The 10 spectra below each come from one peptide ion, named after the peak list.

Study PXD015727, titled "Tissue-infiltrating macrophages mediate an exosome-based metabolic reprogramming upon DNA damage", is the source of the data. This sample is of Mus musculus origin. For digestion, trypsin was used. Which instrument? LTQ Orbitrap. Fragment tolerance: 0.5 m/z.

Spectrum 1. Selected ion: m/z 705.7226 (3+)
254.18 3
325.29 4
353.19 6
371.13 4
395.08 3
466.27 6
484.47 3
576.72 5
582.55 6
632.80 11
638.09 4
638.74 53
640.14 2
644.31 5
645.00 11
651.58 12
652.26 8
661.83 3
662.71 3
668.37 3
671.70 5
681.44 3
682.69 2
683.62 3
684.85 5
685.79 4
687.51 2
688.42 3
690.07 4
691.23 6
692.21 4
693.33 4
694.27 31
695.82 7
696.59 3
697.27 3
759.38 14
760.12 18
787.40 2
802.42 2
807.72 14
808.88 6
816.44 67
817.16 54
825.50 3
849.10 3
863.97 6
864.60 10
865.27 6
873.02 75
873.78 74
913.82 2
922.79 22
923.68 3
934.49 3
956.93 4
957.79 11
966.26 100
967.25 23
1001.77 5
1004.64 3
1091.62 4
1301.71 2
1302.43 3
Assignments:
m/z 1301.71: y12
m/z 651.58: y12++
m/z 759.38: y14++
m/z 816.44: y15++
m/z 873.02: y16++
m/z 922.79: y17++
m/z 966.26: y18++
m/z 1001.77: y19++
m/z 371.13: b4
m/z 484.47: b5
m/z 864.60: b17++
m/z 807.72: y15-H2O++
m/z 254.18: b3-H2O
m/z 353.19: b4-H2O
m/z 466.27: b5-H2O
m/z 681.44: b7-H2O
ID: LASVLNTDPALDSELTSKLK
Probability: 90%
Mass error: -0.5 ppm | Share of listed intensity explained: 44% | Bond coverage: 8 of 19 | Measured neutral mass: 2114.146 Da

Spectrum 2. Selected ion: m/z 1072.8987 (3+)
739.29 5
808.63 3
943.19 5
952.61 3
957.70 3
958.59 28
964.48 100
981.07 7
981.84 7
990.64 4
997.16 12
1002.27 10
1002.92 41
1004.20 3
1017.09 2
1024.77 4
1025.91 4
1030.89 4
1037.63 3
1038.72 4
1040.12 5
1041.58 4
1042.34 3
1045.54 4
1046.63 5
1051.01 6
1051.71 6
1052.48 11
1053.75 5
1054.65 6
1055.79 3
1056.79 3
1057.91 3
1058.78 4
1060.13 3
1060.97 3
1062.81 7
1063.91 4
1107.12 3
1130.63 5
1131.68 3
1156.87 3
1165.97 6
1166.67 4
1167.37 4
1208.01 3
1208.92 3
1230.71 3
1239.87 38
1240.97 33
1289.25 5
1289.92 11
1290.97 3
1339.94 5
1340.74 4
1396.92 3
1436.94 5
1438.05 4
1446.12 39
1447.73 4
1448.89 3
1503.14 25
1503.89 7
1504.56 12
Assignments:
m/z 1130.63: y18++
m/z 1239.87: y20++
m/z 1289.25: y21++
m/z 1396.92: y23++
m/z 1503.14: y25++
m/z 1002.27: y25+++
m/z 739.29: b7
m/z 958.59: y15-H2O++
m/z 1052.48: b10-H2O
ID: VLDPNTVFALVNYISFKGKWEKPFEM(ox)K
Probability: 90%
Mass error: +0.4 ppm | Share of listed intensity explained: 22% | Bond coverage: 5 of 26 | Measured neutral mass: 3215.674 Da

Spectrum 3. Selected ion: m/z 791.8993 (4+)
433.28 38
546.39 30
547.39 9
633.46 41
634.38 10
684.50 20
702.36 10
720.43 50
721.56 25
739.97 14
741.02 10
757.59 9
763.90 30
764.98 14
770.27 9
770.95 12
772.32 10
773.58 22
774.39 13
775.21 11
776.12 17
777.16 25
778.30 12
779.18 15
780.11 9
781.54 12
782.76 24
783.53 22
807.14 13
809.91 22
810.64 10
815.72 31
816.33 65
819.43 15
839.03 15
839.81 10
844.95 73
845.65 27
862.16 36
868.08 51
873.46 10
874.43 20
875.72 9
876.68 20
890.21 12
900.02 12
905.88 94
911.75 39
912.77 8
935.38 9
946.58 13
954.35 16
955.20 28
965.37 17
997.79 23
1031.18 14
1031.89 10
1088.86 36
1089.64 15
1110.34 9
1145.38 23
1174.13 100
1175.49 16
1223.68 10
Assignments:
m/z 433.28: y3
m/z 546.39: y4
m/z 633.46: y5
m/z 720.43: y6
m/z 819.43: y7
m/z 876.68: y8
m/z 1110.34: y19++
m/z 946.58: b9
m/z 1031.18: b18++
m/z 1088.86: b19++
m/z 1145.38: b20++
m/z 763.90: b20+++
m/z 844.95: b23+++
m/z 911.75: b25+++
m/z 547.39: y4 13C
m/z 634.38: y5 13C
m/z 721.56: y6 13C
ID: DNKIAGSFLPFLDEDRLEDLGVSSLEER
Probability: 99%
Mass error: +0.2 ppm | Share of listed intensity explained: 33% | Bond coverage: 9 of 27 | Measured neutral mass: 3163.568 Da

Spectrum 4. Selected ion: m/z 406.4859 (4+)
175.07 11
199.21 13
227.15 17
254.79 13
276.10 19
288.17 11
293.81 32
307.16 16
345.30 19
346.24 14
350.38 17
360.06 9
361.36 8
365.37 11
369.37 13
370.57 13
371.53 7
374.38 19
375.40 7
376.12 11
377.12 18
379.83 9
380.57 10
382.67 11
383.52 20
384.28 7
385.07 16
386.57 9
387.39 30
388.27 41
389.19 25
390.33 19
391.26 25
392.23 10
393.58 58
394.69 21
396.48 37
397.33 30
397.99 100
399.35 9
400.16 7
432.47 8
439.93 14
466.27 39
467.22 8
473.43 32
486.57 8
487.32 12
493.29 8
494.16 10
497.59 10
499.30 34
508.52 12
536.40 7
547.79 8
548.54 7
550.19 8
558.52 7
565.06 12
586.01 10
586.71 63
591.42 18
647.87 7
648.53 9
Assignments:
m/z 175.07: y1
m/z 288.17: y2
m/z 473.43: y9++
m/z 558.52: y11++
m/z 254.79: b5++
ID: SHGILLGVVGSDVTLR
Probability: 90%
Mass error: -0.4 ppm | Share of listed intensity explained: 6% | Bond coverage: 4 of 15 | Measured neutral mass: 1621.914 Da

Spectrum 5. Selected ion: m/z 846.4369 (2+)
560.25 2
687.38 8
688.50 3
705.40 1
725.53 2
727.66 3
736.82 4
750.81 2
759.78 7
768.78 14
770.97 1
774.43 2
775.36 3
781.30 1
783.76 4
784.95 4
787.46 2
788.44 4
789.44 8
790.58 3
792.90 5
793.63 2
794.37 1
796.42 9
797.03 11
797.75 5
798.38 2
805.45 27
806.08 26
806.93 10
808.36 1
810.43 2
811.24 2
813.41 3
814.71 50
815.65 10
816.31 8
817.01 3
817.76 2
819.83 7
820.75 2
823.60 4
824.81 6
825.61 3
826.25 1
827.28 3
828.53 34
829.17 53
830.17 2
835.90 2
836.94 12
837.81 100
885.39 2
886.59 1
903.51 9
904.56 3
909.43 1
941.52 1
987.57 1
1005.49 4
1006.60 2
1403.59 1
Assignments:
m/z 789.44: y6
m/z 1005.49: y8
m/z 768.78: y12++
m/z 687.38: b5
m/z 788.44: b6
m/z 903.51: b7
m/z 837.81: precursor-H2O++
m/z 688.50: b5 13C
m/z 790.58: y6 13C
m/z 1006.60: y8 13C
ID: RWTQDTDM(ox)RVVLR
Probability: 90%
Mass error: +1.1 ppm | Share of listed intensity explained: 30% | Bond coverage: 4 of 12 | Measured neutral mass: 1690.859 Da

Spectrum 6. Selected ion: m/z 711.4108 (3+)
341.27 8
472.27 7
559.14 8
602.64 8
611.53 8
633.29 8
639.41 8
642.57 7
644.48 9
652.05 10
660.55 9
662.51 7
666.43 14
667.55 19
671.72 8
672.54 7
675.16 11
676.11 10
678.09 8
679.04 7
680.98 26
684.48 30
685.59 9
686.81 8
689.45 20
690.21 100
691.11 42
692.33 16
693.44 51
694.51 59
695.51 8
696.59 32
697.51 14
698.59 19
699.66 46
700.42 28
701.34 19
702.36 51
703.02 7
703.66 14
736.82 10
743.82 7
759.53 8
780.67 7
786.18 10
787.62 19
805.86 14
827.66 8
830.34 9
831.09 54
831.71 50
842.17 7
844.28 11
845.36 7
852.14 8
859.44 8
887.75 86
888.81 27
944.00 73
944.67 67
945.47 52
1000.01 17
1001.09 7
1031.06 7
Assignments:
m/z 887.75: y17++
m/z 472.27: b4
m/z 944.00: b18++
m/z 341.27: b3-H2O
ID: FNPILDMLAAFKKGIIGGVK
Probability: 85%
Mass error: -5.7 ppm | Share of listed intensity explained: 13% | Bond coverage: 3 of 19 | Measured neutral mass: 2131.211 Da

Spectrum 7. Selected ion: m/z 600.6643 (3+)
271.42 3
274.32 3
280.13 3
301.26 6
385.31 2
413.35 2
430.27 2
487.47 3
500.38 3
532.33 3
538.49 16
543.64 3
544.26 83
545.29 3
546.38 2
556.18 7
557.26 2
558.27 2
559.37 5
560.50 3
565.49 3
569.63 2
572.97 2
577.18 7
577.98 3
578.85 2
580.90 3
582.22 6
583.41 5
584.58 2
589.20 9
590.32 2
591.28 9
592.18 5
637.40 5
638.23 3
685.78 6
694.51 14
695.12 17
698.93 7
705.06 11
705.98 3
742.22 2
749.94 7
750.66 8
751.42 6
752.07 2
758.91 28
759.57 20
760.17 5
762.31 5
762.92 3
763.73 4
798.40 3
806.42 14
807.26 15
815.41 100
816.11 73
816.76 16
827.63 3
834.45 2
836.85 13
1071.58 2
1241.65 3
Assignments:
m/z 559.37: y4
m/z 487.47: y8++
m/z 637.40: y10++
m/z 694.51: y11++
m/z 758.91: y12++
m/z 815.41: y13++
m/z 544.26: y13+++
m/z 1241.65: b11
m/z 806.42: y13-H2O++
m/z 807.26: y13-NH3++
ID: AVLENYHSVLDQKRK
Probability: 99%
Mass error: +1.2 ppm | Share of listed intensity explained: 44% | Bond coverage: 6 of 14 | Measured neutral mass: 1798.971 Da

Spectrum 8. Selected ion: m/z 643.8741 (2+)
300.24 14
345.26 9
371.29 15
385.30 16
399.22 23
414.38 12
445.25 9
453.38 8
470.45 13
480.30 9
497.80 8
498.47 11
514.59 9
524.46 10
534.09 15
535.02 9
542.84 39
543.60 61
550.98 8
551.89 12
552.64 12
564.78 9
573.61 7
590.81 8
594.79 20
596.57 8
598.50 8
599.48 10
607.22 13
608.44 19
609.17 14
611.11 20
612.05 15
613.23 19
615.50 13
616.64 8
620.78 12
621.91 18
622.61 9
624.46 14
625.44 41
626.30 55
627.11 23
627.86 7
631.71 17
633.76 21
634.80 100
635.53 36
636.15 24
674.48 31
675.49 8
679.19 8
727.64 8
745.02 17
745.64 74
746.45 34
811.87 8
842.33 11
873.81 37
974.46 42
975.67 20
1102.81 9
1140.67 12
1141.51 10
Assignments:
m/z 445.25: y4
m/z 573.61: y5
m/z 674.48: y6
m/z 745.64: y7
m/z 873.81: y8
m/z 974.46: y9
m/z 1102.81: y10
m/z 551.89: y10++
m/z 608.44: y11++
m/z 414.38: b4
m/z 613.23: b6
m/z 842.33: b8
m/z 1140.67: b11
m/z 300.24: y3-NH3
m/z 524.46: b5-H2O
m/z 634.80: precursor-H2O++
m/z 675.49: y6 13C
m/z 746.45: y7 13C
m/z 1141.51: b11 13C
ID: ALQTKATQQGLK
Probability: 99%
Mass error: -1.4 ppm | Share of listed intensity explained: 39% | Bond coverage: 9 of 11 | Measured neutral mass: 1285.734 Da

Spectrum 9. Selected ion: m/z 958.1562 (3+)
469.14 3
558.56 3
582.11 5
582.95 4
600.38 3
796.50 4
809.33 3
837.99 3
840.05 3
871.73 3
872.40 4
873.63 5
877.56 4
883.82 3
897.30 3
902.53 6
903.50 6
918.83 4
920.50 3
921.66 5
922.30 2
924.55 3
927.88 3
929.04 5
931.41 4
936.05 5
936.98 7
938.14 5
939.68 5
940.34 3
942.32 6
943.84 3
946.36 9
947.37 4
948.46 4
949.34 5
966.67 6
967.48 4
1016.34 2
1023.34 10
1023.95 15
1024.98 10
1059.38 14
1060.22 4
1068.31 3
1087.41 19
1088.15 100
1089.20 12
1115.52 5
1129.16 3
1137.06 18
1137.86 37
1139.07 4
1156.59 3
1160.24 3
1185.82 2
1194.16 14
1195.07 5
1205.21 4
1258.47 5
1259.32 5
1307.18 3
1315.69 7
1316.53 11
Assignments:
m/z 1115.52: y9
m/z 837.99: y13++
m/z 902.53: y14++
m/z 1023.95: y16++
m/z 1059.38: y17++
m/z 1087.41: y18++
m/z 1137.06: y19++
m/z 600.38: b5
m/z 1137.86: b19++
ID: ELDELVGAIEEHFFQPQKYNLQPK
Probability: 99%
Mass error: +0.9 ppm | Share of listed intensity explained: 25% | Bond coverage: 8 of 23 | Measured neutral mass: 2871.447 Da

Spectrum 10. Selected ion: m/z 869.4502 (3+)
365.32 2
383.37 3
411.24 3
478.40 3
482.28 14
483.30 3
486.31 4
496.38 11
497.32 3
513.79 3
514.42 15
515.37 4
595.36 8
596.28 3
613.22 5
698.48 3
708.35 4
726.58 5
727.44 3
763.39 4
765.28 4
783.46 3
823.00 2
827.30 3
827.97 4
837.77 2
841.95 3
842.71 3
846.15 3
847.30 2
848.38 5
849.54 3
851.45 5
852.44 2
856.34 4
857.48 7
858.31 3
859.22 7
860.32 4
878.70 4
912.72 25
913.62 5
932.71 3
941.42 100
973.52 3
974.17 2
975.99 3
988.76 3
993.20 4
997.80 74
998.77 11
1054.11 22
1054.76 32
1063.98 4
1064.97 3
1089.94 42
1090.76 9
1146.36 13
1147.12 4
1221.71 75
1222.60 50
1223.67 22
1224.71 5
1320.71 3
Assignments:
m/z 912.72: y15++
m/z 941.42: y16++
m/z 997.80: y17++
m/z 1054.11: y18++
m/z 1089.94: y19++
m/z 1146.36: y20++
m/z 613.22: b6
m/z 783.46: b8
m/z 411.24: b4-H2O
m/z 482.28: b5-H2O
m/z 595.36: b6-H2O
m/z 708.35: b7-H2O
m/z 1221.71: b22-H2O++
m/z 483.30: b5-H2O 13C
m/z 596.28: b6-H2O 13C
ID: EGEIAILGGIEEESDKLWNFTKK
Probability: 90%
Mass error: +0.5 ppm | Share of listed intensity explained: 57% | Bond coverage: 6 of 22 | Measured neutral mass: 2605.329 Da